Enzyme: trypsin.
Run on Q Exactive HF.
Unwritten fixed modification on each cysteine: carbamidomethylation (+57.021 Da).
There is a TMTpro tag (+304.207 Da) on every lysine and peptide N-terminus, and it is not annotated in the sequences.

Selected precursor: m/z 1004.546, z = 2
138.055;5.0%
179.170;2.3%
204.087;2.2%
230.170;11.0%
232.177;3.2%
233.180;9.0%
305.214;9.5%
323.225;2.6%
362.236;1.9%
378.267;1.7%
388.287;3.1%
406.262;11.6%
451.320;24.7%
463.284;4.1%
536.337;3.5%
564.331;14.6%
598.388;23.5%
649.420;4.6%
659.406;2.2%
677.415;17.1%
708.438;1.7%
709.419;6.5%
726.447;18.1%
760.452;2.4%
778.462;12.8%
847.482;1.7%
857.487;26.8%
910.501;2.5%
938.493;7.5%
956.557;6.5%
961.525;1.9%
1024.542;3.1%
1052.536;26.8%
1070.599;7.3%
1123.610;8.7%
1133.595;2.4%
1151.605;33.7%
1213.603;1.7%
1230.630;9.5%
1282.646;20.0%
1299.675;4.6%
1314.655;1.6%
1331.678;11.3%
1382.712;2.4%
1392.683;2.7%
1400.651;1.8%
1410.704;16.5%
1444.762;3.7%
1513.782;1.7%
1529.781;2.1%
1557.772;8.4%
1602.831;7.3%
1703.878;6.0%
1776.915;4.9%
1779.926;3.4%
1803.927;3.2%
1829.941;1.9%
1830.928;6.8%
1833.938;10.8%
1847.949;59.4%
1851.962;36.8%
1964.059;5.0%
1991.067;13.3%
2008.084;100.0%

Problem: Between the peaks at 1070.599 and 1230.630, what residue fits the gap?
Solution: Measured gap 160.031 versus residue mass 160.031: a match to cysteine (C) with carbamidomethylation.

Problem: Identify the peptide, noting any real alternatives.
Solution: {"TGTLTCNVMQFK": "99%"}

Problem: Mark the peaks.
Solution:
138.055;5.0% [?]
179.170;2.3% [?]
204.087;2.2% [?]
230.170;11.0% [?]
232.177;3.2% [?]
233.180;9.0% [?]
305.214;9.5% [whole tag]
323.225;2.6% [?]
362.236;1.9% [?]
378.267;1.7% [a1+]
388.287;3.1% [?]
406.262;11.6% [b1+]
451.320;24.7% [y1+]
463.284;4.1% [b2+]
536.337;3.5% [a3+]
564.331;14.6% [b3+]
598.388;23.5% [y2+]
649.420;4.6% [a4+]
659.406;2.2% [b4-H2O+]
677.415;17.1% [b4+]
708.438;1.7% [y3-H2O+]
709.419;6.5% [y3-NH3+]
726.447;18.1% [y3+]
760.452;2.4% [b5-H2O+]
778.462;12.8% [b5+]
847.482;1.7% [?]
857.487;26.8% [y4+]
910.501;2.5% [a6+]
938.493;7.5% [b6+]
956.557;6.5% [y5+]
961.525;1.9% [?]
1024.542;3.1% [a7+]
1052.536;26.8% [b7+]
1070.599;7.3% [y6+]
1123.610;8.7% [a8+]
1133.595;2.4% [b8-H2O+]
1151.605;33.7% [b8+]
1213.603;1.7% [y7-NH3+]
1230.630;9.5% [y7+]
1282.646;20.0% [b9+]
1299.675;4.6% [?]
1314.655;1.6% [y8-NH3+]
1331.678;11.3% [y8+]
1382.712;2.4% [a10+]
1392.683;2.7% [b10-H2O+]
1400.651;1.8% [?]
1410.704;16.5% [b10+]
1444.762;3.7% [y9+]
1513.782;1.7% [?]
1529.781;2.1% [a11+]
1557.772;8.4% [b11+]
1602.831;7.3% [y11+]
1703.878;6.0% [?]
1776.915;4.9% [?]
1779.926;3.4% [?]
1803.927;3.2% [?]
1829.941;1.9% [?]
1830.928;6.8% [?]
1833.938;10.8% [?]
1847.949;59.4% [?]
1851.962;36.8% [?]
1964.059;5.0% [?]
1991.067;13.3% [?]
2008.084;100.0% [precursor+]

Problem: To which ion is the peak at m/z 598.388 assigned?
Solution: What appears at m/z 598.388 is y2+, namely the last 2 residues (FK), charge 1+.